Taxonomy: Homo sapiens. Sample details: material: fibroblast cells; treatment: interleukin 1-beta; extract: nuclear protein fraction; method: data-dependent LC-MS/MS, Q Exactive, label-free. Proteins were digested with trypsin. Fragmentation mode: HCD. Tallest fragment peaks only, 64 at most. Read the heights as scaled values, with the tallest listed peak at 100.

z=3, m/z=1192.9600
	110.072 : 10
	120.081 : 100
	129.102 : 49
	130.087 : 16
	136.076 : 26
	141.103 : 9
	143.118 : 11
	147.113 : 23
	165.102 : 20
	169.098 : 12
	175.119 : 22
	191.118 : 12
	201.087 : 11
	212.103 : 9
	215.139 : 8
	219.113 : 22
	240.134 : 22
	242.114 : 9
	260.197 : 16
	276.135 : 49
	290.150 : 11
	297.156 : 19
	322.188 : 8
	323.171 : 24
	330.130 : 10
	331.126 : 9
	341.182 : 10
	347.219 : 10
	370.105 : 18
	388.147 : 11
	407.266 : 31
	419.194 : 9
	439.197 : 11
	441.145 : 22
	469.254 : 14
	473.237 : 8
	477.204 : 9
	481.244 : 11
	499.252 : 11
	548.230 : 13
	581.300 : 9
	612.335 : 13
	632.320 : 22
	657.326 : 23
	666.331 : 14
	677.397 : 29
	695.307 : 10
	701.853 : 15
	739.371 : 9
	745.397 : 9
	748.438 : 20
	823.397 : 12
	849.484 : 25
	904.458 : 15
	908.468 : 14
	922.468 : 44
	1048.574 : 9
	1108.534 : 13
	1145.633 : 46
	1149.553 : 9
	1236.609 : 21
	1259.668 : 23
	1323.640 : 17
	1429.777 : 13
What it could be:
  FAAEEFKVPAATSAIITN[Deamidated]DGIGINPAQTAGNVFLK 0.70
  FAAEEFKVPAATSAIITNDGIGINPAQTAGNVFLK at M+1 0.30
Species: Homo sapiens | Measured neutral mass: 3575.858 Da
What each peak is for the first candidate: 120.081: imm(F), 129.102: y1-H2O, 130.087: y1-NH3, 141.103: int. PA-CO, 147.113: y1, 169.098: int. PA, 191.118: a2, 201.087: int. AE, 212.103: int. NP, 215.139: int. IT, 219.113: b2, 240.134: int. PAA, 260.197: y2, 290.150: b3, 297.156: int. PAQ, 330.130: int. AEE, 341.182: int. PAAT, 407.266: y3, 419.194: b4, 499.252: int. PAATSA, 548.230: b5, 581.300: b11++, 666.331: b13-H2O++, 677.397: y6, 695.307: b6, 701.853: b14-H2O++, 748.438: y7, 823.397: b7, 849.484: y8, 904.458: b8-H2O, 922.468: b8, 1048.574: y10, 1145.633: y11, 1259.668: y12, 1429.777: y14